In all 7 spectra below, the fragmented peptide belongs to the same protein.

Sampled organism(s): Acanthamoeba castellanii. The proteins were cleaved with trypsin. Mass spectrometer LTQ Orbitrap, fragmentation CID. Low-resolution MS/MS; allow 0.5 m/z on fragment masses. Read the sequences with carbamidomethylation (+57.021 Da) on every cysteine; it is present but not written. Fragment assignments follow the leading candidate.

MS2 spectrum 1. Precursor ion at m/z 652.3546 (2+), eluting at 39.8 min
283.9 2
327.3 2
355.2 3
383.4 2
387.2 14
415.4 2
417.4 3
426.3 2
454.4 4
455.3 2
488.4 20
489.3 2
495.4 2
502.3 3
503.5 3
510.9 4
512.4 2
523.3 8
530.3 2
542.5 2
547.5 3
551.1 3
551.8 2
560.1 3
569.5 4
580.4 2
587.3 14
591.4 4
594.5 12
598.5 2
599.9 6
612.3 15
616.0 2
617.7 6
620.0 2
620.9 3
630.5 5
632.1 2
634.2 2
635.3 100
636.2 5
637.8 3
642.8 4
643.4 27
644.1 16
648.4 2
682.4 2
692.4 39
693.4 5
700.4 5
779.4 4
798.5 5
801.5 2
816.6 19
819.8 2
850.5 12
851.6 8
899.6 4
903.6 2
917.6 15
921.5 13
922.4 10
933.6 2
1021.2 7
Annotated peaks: 355.2 (a4), 387.2 (y3), 454.4 (b5), 488.4 (y4), 489.3 (y4 isotope), 523.3 (b6-H2O), 594.5 (b7-H2O), 612.3 (b7), 635.3 (y5), 636.2 (y5 isotope), 643.4 (p-H2O^2+), 692.4 (y6), 693.4 (y6 isotope), 798.5 (b9-H2O), 816.6 (b9), 850.5 (y8), 851.6 (y8 isotope), 899.6 (b10-H2O), 903.6 (y9-H2O), 917.6 (b10), 921.5 (y9)
Top hit: ALVVASAGFTPDR
Estimated probability: 0.99

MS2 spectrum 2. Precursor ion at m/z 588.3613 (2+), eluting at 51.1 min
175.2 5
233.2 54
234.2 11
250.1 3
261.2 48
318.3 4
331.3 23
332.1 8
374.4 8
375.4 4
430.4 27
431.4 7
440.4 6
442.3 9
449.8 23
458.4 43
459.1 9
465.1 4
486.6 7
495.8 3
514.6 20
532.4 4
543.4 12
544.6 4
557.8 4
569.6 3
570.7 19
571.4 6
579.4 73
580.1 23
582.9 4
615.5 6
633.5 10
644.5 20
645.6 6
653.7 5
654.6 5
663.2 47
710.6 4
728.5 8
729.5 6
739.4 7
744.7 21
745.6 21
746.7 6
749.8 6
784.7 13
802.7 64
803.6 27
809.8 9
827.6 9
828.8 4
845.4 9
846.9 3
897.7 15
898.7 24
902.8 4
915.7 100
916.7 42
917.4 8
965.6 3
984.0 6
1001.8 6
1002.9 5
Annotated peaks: 175.2 (y1), 233.2 (a2), 261.2 (b2), 331.3 (y3), 374.4 (b3), 430.4 (y4), 458.4 (y9^2+), 532.4 (b5), 543.4 (y5), 579.4 (p-H2O^2+), 615.5 (b6-H2O), 633.5 (b6), 644.5 (y6), 645.6 (y6 isotope), 745.6 (y7), 802.7 (y8), 803.6 (y8 isotope), 827.6 (b8-H2O), 897.7 (y9-H2O), 898.7 (y9-NH3), 902.8 (b9), 915.7 (y9), 916.7 (y9 isotope), 1001.8 (b10), 1002.9 (b10 isotope)
Top hit: FLLGTTIVGVR
Estimated probability: 0.99

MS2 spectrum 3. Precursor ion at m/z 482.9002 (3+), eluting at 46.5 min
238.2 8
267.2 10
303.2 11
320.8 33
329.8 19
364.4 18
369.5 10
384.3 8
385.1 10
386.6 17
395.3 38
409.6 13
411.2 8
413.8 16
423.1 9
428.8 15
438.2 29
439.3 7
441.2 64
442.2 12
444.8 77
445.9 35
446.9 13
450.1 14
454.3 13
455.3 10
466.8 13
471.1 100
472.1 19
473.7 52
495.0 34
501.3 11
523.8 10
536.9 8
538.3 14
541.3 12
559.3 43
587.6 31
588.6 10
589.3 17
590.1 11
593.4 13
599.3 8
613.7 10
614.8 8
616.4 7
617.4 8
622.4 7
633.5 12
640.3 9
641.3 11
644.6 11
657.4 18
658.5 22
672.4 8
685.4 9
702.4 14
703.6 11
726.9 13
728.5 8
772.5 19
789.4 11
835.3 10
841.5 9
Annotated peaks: 320.8 (b7-H2O^2+), 329.8 (b7^2+), 384.3 (y3), 395.3 (y7^2+), 423.1 (y4-H2O), 441.2 (y4), 442.2 (y4 isotope), 444.8 (y8^2+), 495.0 (b10-H2O^2+), 501.3 (y9^2+), 536.9 (y10^2+), 541.3 (b6-H2O), 559.3 (b6), 587.6 (y11^2+), 657.4 (b13^2+ or y13-H2O^2+), 702.4 (y6), 789.4 (y7)
Top hit: DGTTAIVSNFGLHD
Estimated probability: 0.99

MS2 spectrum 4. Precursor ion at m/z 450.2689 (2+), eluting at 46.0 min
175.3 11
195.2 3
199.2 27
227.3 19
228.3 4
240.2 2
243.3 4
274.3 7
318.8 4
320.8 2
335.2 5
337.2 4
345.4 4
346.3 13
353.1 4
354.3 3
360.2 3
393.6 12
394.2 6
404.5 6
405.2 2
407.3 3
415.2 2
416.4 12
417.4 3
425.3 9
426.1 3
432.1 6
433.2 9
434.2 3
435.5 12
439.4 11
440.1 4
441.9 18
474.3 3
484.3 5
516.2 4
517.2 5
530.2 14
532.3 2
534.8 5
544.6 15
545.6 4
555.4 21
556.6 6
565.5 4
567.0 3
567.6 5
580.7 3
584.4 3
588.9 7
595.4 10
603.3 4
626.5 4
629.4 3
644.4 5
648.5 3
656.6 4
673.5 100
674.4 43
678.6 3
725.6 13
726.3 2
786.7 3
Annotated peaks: 175.3 (y1), 199.2 (a2), 227.3 (b2), 274.3 (y2), 345.4 (y3), 416.4 (y4), 417.4 (y4 isotope), 484.3 (b4), 555.4 (b5), 626.5 (b6), 673.5 (y6), 674.4 (y6 isotope), 725.6 (b7)
Top hit: IIEQAAVR
Estimated probability: 0.99

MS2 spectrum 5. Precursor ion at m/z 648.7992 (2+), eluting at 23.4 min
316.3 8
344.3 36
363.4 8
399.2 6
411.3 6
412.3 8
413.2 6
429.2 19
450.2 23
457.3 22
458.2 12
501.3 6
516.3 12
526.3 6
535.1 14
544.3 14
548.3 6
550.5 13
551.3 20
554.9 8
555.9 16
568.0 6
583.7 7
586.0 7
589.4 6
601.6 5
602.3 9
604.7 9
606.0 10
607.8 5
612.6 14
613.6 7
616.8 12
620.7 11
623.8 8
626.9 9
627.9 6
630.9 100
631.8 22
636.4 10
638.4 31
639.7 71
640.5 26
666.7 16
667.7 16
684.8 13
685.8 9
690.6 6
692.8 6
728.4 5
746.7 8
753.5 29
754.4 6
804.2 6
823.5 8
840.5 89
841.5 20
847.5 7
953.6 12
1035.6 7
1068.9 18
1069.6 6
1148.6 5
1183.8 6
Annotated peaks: 316.3 (a3), 344.3 (b3), 363.4 (y3), 450.2 (y4), 457.3 (b4), 516.3 (a5), 526.3 (b5-H2O), 535.1 (y10^2+), 544.3 (b5), 551.3 (y5), 638.4 (y6), 639.7 (p-H2O^2+), 728.4 (b7-H2O), 753.5 (y7), 754.4 (y7 isotope), 840.5 (y8), 841.5 (y8 isotope), 847.5 (b8), 953.6 (y9), 1035.6 (b10), 1183.8 (y11)
Top hit: LDDLSDSTSTSR
Estimated probability: 0.99

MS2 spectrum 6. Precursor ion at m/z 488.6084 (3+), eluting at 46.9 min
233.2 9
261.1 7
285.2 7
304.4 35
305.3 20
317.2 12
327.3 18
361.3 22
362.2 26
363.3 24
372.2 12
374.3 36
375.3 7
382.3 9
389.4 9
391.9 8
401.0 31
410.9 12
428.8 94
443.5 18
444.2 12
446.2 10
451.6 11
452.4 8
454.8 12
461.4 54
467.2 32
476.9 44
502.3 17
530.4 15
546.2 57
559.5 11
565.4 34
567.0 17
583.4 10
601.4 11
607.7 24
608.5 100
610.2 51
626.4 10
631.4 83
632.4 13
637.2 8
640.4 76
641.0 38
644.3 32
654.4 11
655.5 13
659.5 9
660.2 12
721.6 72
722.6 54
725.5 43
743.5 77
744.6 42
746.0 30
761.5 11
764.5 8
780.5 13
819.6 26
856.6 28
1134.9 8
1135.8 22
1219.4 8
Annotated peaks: 317.2 (y3), 327.3 (b4), 361.3 (y7^2+), 372.2 (b8^2+), 374.3 (y4), 375.3 (y4 isotope), 410.9 (y8^2+), 428.8 (b9^2+), 461.4 (y5), 502.3 (b10^2+), 546.2 (b11^2+), 565.4 (b12-H2O^2+), 608.5 (y6), 610.2 (b13^2+), 626.4 (b7-H2O), 640.4 (y13^2+), 644.3 (b7), 659.5 (b14^2+), 721.6 (y7), 725.5 (b8-H2O), 743.5 (b8), 744.6 (b8 isotope), 856.6 (b9)
Top hit: AIAATDTVLFSGAVK
Estimated probability: 0.99

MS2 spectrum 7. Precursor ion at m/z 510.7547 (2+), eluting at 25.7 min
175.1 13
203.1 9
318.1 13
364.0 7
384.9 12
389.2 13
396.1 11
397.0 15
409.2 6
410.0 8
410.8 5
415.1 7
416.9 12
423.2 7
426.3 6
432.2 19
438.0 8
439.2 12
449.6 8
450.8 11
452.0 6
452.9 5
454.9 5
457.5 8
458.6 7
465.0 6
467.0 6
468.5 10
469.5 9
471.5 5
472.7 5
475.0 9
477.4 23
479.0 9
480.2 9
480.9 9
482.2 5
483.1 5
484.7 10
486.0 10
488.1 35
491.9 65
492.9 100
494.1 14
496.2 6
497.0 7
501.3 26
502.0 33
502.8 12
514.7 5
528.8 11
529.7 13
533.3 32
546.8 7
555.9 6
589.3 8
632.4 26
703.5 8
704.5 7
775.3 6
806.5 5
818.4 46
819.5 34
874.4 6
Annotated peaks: 175.1 (a2), 203.1 (b2), 318.1 (b3), 389.2 (b4), 432.2 (y4), 488.1 (b5), 502.0 (p-H2O^2+), 533.3 (y5), 589.3 (b6), 632.4 (y6), 703.5 (y7), 775.3 (b8), 818.4 (y8), 874.4 (b9)
Top hit: AMDAVTGEVK
Estimated probability: 0.99

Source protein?
Leucine-binding protein domain-containing protein (ACA1_279470, L8H749).

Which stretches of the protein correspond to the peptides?
DGTTAIVSNFGLHD (67-80), AMDAVTGEVK (199-208), FLLGTTIVGVR (211-221), LDDLSDSTSTSR (419-430), ALVVASAGFTPDR (443-455), IIEQAAVR (534-541), AIAATDTVLFSGAVK (553-567).

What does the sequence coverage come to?
Covered: 83 of 586 residues = 14%.